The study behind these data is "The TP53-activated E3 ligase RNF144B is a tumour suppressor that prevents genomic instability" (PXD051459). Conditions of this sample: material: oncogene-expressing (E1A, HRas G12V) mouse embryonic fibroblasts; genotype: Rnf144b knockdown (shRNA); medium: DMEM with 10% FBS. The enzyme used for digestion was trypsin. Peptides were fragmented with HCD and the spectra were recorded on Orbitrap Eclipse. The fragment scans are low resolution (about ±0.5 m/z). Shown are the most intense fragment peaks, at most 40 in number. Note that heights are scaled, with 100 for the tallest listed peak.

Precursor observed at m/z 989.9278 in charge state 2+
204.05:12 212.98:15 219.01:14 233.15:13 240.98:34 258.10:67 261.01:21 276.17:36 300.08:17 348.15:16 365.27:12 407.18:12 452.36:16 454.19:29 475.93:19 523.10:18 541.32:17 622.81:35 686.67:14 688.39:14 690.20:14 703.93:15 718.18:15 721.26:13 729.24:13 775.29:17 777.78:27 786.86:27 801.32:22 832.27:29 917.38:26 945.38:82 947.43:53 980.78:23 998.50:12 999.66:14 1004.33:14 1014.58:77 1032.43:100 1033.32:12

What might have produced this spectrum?
IFC(cam)C(cam)HGGLSPDLQSMEQ - 99%

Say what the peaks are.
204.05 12 ?
212.98 15 ?
219.01 14 ?
233.15 13 a2
240.98 34 ?
258.10 67 y2-18
261.01 21 b2
276.17 36 y2
300.08 17 ?
348.15 16 ?
365.27 12 ?
407.18 12 y3
452.36 16 ?
454.19 29 ?
475.93 19 ?
523.10 18 ?
541.32 17 ?
622.81 35 b11(2+)
686.67 14 ?
688.39 14 ?
690.20 14 a5
703.93 15 ?
718.18 15 b5
721.26 13 ?
729.24 13 ?
775.29 17 b6
777.78 27 ?
786.86 27 b14(2+)
801.32 22 ?
832.27 29 b7
917.38 26 a8 or b16(2+)
945.38 82 b8
947.43 53 y8
980.78 23 prec-18(2+)
998.50 12 ?
999.66 14 ?
1004.33 14 ?
1014.58 77 ?
1032.43 100 b9
1033.32 12 b9 isotope

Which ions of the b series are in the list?
b2, b5, b6, b7, b8, b9, b11 and b14.

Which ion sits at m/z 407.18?
You are looking at y3 at m/z 407.18, which corresponds to the last 3 residues (MEQ), charge 1+.

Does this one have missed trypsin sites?
Missed sites: 0.

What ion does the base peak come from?
m/z 1032.43 is identified as b9, representing the first 9 residues (IFCCHGGLS), charge 1+.